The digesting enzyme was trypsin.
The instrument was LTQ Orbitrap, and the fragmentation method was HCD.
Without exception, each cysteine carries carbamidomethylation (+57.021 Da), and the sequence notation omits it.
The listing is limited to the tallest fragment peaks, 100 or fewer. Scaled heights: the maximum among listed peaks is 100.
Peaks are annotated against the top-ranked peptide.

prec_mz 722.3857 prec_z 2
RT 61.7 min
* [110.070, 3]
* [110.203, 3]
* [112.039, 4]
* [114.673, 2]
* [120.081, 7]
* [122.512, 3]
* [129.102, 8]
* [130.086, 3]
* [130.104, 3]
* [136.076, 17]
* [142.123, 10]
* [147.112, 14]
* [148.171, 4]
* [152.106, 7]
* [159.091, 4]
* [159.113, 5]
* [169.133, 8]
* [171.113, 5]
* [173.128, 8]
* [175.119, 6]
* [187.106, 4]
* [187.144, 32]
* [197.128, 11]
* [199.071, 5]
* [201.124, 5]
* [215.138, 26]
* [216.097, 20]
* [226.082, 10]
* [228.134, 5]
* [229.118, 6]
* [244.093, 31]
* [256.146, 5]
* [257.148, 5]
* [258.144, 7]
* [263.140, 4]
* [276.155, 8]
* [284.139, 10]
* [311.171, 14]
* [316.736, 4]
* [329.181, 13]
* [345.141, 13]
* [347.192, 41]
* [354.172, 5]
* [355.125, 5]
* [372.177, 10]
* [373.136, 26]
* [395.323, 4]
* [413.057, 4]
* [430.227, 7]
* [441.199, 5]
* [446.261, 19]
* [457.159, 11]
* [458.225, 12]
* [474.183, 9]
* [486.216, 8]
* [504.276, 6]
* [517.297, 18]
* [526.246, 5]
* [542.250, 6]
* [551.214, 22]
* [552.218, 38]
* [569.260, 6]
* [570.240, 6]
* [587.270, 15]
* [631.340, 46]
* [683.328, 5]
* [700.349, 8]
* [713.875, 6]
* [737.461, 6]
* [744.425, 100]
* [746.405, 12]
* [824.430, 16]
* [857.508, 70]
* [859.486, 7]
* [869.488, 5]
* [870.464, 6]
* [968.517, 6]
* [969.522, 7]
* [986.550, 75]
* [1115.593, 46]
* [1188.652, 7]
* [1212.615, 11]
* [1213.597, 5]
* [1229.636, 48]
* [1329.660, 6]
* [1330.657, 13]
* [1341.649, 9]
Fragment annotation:
y1 147.112
y2 276.155
y3 347.192
y4 446.261
y5 517.297
y6 631.340
y7 744.425
y8 857.508
y9 986.550
y10 1115.593
y11 1229.636
b2 215.138
b3 329.181
b4 458.225
b5 587.270
b6 700.349
y1-H2O 129.102
y1-NH3 130.086
y2-H2O 258.144
y9-NH3 969.522
y11-NH3 1212.615
b2-H2O 197.128
b3-H2O 311.171
b4-NH3 441.199
b5-H2O 569.260
b5-NH3 570.240
b6-NH3 683.328
a2 187.144
a4 430.227
prec-NH3²⁺ 713.875
AV internal 171.113
TN internal 216.097
NE-H2O internal 226.082
LN internal 228.134
NE internal 244.093
TNE internal 345.141
NEE-H2O internal 355.125
EEI internal 372.177
NEE internal 373.136
TNEE internal 474.183
NEEI internal 486.216
What it could be:
- LTNEEILNAVAEK, very strong, 99%
Modified residues: none
Elemental formula: C62H106N16O23
Share of listed intensity explained: 71%
Backbone bonds with an ion: 11 of 12
Neutral mass: 1442.757 Da
Specificity: one end was not made by the enzyme
Order not shown by the fragments: L1-T2